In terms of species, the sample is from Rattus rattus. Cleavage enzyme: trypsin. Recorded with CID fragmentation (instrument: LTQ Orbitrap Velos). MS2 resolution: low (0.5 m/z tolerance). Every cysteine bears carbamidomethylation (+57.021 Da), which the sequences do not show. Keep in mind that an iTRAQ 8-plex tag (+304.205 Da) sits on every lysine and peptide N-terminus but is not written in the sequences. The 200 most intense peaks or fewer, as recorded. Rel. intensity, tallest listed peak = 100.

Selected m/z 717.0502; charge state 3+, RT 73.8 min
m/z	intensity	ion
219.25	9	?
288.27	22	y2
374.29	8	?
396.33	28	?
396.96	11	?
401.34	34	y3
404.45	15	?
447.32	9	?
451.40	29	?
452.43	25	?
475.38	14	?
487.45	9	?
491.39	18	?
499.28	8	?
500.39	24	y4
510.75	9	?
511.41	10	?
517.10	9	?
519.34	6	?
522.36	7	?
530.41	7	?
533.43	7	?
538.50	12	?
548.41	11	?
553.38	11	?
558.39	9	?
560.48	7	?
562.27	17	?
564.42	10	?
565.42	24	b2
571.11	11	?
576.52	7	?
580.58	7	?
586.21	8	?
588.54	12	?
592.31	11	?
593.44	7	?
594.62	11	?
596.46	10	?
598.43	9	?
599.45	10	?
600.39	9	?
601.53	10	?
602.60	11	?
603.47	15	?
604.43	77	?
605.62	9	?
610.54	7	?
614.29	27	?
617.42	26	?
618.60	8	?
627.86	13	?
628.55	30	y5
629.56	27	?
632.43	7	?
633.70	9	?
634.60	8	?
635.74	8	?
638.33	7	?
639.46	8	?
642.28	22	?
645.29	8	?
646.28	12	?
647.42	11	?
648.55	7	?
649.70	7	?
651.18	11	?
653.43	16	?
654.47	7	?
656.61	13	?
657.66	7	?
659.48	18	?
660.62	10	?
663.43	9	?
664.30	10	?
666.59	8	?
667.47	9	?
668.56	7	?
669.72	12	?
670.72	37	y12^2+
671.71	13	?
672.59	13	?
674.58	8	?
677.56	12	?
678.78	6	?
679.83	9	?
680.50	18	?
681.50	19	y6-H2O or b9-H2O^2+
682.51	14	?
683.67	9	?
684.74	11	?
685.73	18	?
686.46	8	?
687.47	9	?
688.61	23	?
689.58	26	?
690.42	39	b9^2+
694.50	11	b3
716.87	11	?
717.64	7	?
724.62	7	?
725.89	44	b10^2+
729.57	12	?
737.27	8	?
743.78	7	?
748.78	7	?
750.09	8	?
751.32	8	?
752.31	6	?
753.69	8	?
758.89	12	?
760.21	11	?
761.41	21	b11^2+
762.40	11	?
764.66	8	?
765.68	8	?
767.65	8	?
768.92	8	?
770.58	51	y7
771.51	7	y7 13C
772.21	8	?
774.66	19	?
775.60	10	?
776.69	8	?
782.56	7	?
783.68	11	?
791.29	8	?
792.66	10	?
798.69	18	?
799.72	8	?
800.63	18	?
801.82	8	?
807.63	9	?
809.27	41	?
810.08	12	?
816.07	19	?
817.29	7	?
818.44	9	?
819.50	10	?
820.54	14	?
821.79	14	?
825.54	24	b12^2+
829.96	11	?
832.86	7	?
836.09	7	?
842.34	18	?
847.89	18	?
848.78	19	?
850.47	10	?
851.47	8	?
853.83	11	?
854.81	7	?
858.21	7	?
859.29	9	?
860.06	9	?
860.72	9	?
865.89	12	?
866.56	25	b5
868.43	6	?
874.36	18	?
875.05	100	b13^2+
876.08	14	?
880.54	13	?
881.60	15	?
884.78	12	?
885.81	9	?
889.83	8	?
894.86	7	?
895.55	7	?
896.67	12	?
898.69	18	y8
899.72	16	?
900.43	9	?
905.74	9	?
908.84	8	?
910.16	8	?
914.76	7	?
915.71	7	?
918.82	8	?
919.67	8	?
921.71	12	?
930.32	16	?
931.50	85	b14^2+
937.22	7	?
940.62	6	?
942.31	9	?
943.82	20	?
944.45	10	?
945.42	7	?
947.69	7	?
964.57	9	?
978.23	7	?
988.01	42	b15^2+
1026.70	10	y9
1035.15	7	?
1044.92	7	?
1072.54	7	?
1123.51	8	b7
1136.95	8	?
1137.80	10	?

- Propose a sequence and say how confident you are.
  {"FLEDGPCQQAAQVLIR": "almost certain, 99%"}